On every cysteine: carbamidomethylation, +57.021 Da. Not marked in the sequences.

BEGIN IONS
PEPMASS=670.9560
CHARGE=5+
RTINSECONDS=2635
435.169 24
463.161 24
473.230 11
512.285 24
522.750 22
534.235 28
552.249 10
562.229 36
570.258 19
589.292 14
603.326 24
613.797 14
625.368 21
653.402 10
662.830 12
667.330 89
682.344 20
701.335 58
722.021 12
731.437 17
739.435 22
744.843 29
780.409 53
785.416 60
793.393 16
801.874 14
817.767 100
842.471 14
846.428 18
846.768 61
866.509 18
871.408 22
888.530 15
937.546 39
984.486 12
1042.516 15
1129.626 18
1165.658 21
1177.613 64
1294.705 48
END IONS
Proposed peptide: NSTAGVGLISPPPHHDIYSIEDLAQLIHDLK
Est. probability: 90%
Modifications: none | Precursor error: +3.9 ppm | Measured neutral mass: 3349.744 Da | Order not fixed by the main ion series: N1-I9, P12-I20, D22-L23, Q25-L26, H28-K31
Labelled peaks: 817.767 (y21+++); 1177.613 (y20++); 846.768 (y22+++); 785.416 (y20+++); 1294.705 (y11); 937.546 (y8); 512.285 (y4); 1165.658 (y10); 625.368 (y5); 682.344 (b8-H2O); 570.258 (b7-NH3); 866.509 (y7)

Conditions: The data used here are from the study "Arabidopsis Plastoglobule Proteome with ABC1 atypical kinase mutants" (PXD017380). The sample is from Arabidopsis thaliana. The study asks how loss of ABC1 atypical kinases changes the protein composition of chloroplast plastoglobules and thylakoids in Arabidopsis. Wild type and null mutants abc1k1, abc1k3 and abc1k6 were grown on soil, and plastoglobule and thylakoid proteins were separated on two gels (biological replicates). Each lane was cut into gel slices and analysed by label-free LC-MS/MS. Protease used: trypsin. Mass spectrometer used: Q Exactive.